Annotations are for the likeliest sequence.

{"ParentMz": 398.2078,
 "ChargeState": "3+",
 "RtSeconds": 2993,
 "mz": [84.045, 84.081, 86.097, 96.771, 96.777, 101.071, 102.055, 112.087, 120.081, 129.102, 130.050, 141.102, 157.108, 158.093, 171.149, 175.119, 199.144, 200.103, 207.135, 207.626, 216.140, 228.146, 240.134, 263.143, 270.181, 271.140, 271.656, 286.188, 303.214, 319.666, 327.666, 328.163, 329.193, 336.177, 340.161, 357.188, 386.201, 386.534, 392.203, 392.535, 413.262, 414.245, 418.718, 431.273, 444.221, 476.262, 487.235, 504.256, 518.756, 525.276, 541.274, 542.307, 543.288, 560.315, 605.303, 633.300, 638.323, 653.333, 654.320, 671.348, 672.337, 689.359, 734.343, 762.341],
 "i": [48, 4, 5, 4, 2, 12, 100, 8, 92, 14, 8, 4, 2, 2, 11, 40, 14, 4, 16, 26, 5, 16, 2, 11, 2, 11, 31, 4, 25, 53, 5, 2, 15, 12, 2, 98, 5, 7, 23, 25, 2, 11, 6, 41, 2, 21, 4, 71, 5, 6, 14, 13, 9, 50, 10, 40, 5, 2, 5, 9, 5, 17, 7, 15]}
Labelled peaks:
y1 +R	175.119
y2 +K	303.214
y3 +Q	431.273
y3 2+	216.140
y4 +E	560.315
y5 +E	689.359
y6 2+ +F	418.718
y8 2+ +AE	518.756
b2 +RA	228.146
b3 +E	357.188
b4 +F	504.256
b5 +E	633.300
b6 +E	762.341
y1-H2O	157.108
y1-NH3	158.093
y2-NH3	286.188
y3-H2O	413.262
y3-NH3	414.245
y3-NH3 2+	207.626
y4-H2O	542.307
y4-NH3	543.288
y4-H2O 2+	271.656
y5-H2O	671.348
y5-NH3	672.337
y5-H2O 2+	336.177
b3-NH3	340.161
b4-NH3	487.235
a3	329.193
a4	476.262
a5	605.303
a6	734.343
p-H2O 3+	392.203
p-NH3 3+	392.535
EQK internal	386.201
E-H2O immonium	84.045
K-NH3 immonium	84.081
Q immonium	101.071
E immonium	102.055
R-NH3 immonium	112.087
F immonium	120.081
Plausible peptides:
1) RAEFEEQKR | 0.99
Mass error: +1.6 ppm; Share of listed intensity explained: 82%; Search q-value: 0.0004; Observed mass: 1191.602 Da; Residues whose order the peaks leave open: none

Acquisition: Proteins were subjected to digestion with trypsin. Instrument used: Q Exactive. Fragmentation used: HCD.